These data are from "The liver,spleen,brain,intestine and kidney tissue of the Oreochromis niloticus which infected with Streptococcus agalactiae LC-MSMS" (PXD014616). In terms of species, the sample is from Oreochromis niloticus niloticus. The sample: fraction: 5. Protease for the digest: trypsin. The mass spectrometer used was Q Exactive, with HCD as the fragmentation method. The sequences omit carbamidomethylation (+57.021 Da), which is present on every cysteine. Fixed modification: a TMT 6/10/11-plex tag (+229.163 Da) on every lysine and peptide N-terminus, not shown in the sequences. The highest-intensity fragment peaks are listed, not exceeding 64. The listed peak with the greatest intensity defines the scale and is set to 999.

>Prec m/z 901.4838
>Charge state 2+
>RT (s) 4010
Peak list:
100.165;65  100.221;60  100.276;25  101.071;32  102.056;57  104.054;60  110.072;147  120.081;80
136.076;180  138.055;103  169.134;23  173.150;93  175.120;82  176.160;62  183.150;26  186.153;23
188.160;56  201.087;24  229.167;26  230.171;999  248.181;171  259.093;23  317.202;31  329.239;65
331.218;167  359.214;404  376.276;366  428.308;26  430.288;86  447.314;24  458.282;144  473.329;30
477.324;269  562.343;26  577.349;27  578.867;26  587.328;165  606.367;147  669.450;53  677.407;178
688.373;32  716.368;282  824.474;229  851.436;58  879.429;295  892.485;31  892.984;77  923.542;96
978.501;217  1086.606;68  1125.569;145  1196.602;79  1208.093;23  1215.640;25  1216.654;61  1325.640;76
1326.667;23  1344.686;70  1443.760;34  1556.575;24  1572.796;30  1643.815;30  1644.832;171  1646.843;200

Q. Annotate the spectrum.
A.
102.06  Imm-E
120.08  Imm-F
136.08  Imm-Y
201.09  internal AE
230.17  intact tag
259.09  internal EE
331.22  a1
359.21  b1
376.28  y1
430.29  a2
458.28  b2
477.32  y2
587.33  b3
606.37  y3
677.41  y4
688.37  a4
716.37  b4
824.47  y5
851.44  a5
879.43  b5
892.49  precursor-H2O++
923.54  y6
978.50  b6
1086.61  y7
1125.57  b7
1196.60  b8
1215.64  y8
1325.64  b9
1344.69  y9
1443.76  y10

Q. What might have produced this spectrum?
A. EVEEYVFAETK (prob. 0.99)